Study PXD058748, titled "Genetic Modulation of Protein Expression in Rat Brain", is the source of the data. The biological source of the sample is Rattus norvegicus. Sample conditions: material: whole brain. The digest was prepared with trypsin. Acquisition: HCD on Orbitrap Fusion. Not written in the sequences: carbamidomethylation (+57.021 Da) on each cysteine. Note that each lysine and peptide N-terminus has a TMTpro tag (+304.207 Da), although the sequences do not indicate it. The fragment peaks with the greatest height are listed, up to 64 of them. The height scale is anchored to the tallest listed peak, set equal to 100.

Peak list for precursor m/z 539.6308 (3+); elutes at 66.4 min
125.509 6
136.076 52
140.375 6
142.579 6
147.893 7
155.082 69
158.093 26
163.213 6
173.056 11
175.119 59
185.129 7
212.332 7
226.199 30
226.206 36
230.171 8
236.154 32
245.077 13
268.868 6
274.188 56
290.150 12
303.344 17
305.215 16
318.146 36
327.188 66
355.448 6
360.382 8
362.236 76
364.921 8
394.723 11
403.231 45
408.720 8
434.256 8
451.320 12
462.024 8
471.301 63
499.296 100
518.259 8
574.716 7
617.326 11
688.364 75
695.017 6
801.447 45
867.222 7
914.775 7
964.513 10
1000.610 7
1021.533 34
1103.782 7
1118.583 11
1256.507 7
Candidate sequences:
- GHPGYIAVDEVR (very strong)
Modifications: only the fixed ones | Formula: C66[13C]7H114N18[15N]2O21 | Calculated monoisotopic mass: 1615.8643 Da | Mass error: +3.9 ppm | Explained intensity: 75% | Protein match: protein-tyrosine-phosphatase (Ptprt, A0ABK0M3K7) | Protein positions: 176-187 | Observed mass: 1615.871 Da | Order not shown by the fragments: none
Explained peaks:
136.076 → imm Y
155.082 → int(PG)
158.093 → y1-NH3
175.119 → y1
185.129 → int(IA)
245.077 → int(DE)
274.188 → y2
305.215 → cleaved tag
318.146 → int(PGY)
327.188 → b4^2+
362.236 → b1
403.231 → y3
408.720 → b5^2+
471.301 → a2
499.296 → b2
518.259 → y4
617.326 → y5
688.364 → y6
801.447 → y7
964.513 → y8
1021.533 → y9
1118.583 → y10